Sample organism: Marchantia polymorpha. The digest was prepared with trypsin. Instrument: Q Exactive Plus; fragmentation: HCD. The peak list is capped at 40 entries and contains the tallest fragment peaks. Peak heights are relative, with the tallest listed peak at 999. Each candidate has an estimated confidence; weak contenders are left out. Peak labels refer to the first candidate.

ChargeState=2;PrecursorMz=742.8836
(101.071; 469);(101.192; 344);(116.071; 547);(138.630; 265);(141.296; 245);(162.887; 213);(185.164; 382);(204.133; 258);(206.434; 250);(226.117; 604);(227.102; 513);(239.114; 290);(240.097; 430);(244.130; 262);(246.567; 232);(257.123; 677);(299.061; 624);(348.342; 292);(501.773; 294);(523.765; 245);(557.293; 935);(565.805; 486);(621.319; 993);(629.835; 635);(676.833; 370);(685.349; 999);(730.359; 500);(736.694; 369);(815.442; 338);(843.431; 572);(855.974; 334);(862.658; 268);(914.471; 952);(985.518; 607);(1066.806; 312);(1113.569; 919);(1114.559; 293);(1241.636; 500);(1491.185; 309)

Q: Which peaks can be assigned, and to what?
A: 116.07 (y1 +P), 244.13 (y2 +Q), 730.36 (b7), 843.43 (b8 +I), 914.47 (b9 +A), 985.52 (b10 +A), 1113.57 (b11 +Q), 557.29 (b11²⁺), 1241.64 (b12 +Q), 621.32 (b12²⁺), 685.35 (b13²⁺ +Q), 226.12 (y2-H2O), 227.10 (y2-NH3), 676.83 (b13-NH3²⁺), 185.16 (a2), 257.12 (internal QQ), 101.07 (Q immonium)

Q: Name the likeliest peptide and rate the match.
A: VLADHGHIAAQQQP - 0.99

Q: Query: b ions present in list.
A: b7, b8, b9, b10, b11, b12 and b13.

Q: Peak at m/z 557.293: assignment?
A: m/z 557.293: b11²⁺, the first 11 residues (VLADHGHIAAQ), charge 2+.

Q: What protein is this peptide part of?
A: GDP-mannose 4,6-dehydratase (Mp_1g09610, A0AAF6ANB7), residues 345 to 358.